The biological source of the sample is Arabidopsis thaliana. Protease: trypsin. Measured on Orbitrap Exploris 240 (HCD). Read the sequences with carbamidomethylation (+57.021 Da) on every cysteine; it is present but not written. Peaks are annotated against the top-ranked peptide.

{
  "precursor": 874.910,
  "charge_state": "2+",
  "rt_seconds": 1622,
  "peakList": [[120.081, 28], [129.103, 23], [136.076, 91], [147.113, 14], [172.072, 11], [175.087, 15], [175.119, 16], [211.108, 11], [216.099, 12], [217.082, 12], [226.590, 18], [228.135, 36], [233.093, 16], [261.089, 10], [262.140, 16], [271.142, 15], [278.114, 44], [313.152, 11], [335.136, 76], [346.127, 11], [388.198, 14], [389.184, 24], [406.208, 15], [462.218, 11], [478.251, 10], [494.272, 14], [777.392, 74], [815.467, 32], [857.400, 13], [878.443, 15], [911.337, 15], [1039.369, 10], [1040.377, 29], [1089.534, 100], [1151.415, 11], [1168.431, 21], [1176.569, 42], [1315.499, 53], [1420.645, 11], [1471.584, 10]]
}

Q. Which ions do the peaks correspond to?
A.
y1 +R 175.12
y4 +YGV 494.27
y7 +PGQ[Deamidated] 777.39
y8 +T 878.44
y10 +PN 1089.53
y11 +S 1176.57
y13 +DE 1420.65
b2 +LN 228.14
b2-17 211.11
int. NT 216.10
int. TD 217.08
int. PNT 313.15
int. TDE 346.13
imm Y 136.08

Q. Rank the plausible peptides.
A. LNTDESPNTPGQ[Deamidated]YGVR, probability 0.95

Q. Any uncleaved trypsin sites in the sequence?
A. No.

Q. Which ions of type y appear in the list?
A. y1, y4, y7, y8, y10, y11 and y13.

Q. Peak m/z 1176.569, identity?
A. The ion y11 gives the peak at m/z 1176.569; it corresponds to the last 11 residues (SPNTPGQYGVR), charge 1+.